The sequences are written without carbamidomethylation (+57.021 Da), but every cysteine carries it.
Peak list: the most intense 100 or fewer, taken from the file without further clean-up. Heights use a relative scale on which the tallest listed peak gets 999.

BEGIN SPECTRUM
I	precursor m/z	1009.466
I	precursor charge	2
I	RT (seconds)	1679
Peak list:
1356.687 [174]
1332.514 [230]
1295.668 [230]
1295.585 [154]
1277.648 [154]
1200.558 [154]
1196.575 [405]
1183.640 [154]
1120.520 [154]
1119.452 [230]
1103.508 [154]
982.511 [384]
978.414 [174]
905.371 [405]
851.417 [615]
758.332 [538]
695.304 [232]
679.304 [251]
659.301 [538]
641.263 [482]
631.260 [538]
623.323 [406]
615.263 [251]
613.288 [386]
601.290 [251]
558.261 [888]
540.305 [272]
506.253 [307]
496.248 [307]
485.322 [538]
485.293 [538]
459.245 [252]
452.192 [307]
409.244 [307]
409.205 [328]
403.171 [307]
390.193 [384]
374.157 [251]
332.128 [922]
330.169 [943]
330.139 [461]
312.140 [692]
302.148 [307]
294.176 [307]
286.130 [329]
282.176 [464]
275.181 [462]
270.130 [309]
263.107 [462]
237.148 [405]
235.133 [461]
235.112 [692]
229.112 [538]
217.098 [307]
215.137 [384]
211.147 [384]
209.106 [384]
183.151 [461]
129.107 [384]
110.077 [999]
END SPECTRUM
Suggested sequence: DFSATHVM[Oxidation]VDYNHPLAGK
Probability: 90%
Modified residues: oxidation on M8
Calculated mass: 2016.9364 Da
Cleavages seen: 7 of 17
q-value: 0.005
Neutral mass: 2016.917 Da
Order not fixed by the main ion series: D1-F2, S3-H6, V9-D10, Y11-H13, P14-L15, A16-K18
Peak assignments: 275.181 y3; 485.322 y5; 263.107 b2; 659.301 b6; 758.332 b7; 905.371 b8; 1119.452 b10; 129.107 y1-18; 332.128 b3-18; 403.171 b4-18; 641.263 b6-18; 235.112 a2

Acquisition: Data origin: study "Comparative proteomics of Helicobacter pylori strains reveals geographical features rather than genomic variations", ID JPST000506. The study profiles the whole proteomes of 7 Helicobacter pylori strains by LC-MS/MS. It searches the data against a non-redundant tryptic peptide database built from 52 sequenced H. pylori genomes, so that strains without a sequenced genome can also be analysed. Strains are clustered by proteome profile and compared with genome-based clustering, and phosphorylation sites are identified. Experimental condition: organism: Helicobacter pylori. The proteins underwent trypsin digestion.